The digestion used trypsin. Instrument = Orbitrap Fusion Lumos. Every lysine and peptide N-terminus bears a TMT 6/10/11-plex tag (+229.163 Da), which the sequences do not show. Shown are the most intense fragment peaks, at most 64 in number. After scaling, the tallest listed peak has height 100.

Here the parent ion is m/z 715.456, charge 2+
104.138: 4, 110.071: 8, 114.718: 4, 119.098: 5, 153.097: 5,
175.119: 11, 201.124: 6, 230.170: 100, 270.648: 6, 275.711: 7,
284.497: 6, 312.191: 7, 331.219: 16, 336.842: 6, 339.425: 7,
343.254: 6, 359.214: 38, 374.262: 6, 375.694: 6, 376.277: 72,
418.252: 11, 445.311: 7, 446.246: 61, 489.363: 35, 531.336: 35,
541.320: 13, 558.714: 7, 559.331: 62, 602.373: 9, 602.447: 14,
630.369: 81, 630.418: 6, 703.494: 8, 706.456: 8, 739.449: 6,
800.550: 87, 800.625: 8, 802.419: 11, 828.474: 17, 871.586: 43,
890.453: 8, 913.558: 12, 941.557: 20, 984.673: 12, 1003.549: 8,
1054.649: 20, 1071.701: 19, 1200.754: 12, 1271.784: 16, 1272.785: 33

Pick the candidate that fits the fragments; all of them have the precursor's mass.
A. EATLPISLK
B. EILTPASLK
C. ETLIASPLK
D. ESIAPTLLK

Option D, ESIAPTLLK. Number of matched b and y ions: 6 for A, 6 for B, 6 for C and 15 for D.

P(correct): 0.99
Ions assigned:
201.124	int SI
230.170	cleaved tag
312.191	int PTL
331.219	a1
359.214	b1
376.277	y1
418.252	a2
446.246	b2
489.363	y2
531.336	a3
541.320	b3-H2O
559.331	b3
602.373	a4
602.447	y3
630.369	b4
703.494	y4
706.456	precursor-H2O++
800.550	y5
828.474	b6
871.586	y6
913.558	a7
941.557	b7
984.673	y7
1054.649	b8
1071.701	y8